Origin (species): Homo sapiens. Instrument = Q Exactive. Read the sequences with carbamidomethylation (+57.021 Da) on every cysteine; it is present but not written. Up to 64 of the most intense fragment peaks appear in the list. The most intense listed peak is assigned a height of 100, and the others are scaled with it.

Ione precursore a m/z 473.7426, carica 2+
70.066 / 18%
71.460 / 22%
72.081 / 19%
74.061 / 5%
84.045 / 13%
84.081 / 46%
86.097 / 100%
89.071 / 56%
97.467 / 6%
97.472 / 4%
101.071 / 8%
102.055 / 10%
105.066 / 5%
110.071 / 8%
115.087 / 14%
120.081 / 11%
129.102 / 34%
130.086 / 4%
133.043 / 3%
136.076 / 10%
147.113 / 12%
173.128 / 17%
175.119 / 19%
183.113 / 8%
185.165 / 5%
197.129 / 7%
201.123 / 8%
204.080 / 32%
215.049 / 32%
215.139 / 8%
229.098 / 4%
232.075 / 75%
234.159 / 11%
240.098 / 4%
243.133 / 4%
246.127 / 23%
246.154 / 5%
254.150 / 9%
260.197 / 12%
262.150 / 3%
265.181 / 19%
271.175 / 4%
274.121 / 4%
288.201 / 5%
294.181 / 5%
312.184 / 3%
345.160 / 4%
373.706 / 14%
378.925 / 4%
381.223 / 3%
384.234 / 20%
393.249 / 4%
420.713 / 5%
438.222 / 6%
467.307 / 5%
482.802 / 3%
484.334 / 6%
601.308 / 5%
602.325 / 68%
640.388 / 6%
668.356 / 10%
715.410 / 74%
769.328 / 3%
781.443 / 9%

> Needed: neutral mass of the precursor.
The neutral mass is 945.471 Da, from (m/z − 1.00728) × 2.

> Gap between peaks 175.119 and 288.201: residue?
The distance between the peaks is 113.082, which fits the residue mass of leucine or isoleucine (L/I), 113.084.

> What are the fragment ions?
175.119 = y1+ +R, 288.201 = y2+ +L, 602.325 = y5+ +EGQ, 715.410 = y6+ +I, 438.222 = y7++ +C, 232.075 = b2+ +AC, 345.160 = b3+ +I, 271.175 = y2-NH3+, 204.080 = a2+, 84.045 = immonium E-H2O, 86.097 = immonium L/I, 101.071 = immonium Q, 102.055 = immonium E, 133.043 = immonium C(cam)

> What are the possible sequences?
ACIEGQLR
Certainty: 99%

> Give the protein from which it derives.
Tonsoku-like protein (TONSL, Q96HA7), residues 536 to 543.

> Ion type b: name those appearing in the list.
b2 and b3.